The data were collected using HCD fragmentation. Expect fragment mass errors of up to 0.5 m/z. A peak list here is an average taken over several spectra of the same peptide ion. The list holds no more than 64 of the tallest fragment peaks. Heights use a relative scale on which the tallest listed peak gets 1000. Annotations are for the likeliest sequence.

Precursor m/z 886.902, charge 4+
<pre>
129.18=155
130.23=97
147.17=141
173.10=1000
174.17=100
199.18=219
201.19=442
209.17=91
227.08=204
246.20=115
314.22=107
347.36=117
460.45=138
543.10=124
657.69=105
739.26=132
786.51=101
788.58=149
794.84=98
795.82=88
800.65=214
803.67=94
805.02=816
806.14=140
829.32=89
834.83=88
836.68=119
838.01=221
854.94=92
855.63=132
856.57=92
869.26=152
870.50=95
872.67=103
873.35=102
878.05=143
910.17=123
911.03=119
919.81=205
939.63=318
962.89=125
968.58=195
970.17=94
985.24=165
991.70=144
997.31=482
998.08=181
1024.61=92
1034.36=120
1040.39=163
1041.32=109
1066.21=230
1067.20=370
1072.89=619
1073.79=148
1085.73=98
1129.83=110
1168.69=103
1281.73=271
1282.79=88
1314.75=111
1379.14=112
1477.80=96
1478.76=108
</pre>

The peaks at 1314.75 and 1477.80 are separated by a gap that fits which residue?
Measured gap 163.05 versus residue mass 163.06: a match to tyrosine (Y).

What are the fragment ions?
a2 at 173.10, y28+++ at 1072.89, y17++ or y26+++ at 997.31, b2 at 201.19, b28+++ at 1067.20, y18++ at 1066.21, y27+++ at 1040.39, y1-H2O at 129.18, y7 at 788.58, y1 at 147.17, y4 at 460.45, y3 at 347.36, y2 at 246.20, b24++ at 1379.14, y11 at 1314.75, y12 isotope at 1478.76, y22+++ at 872.67, y9 at 1085.73, y12 at 1477.80, y13++ at 803.67

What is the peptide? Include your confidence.
SLEPESSSLNNQQHDSSVQYNDC[Carbamidomethyl]HNVDITVK (secure, 99%)

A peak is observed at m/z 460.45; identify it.
The signal at m/z 460.45 is annotated y4: the last 4 residues (ITVK), charge 1+.

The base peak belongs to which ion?
m/z 173.10 corresponds to a2, i.e. the first 2 residues (SL), charge 1+, minus CO.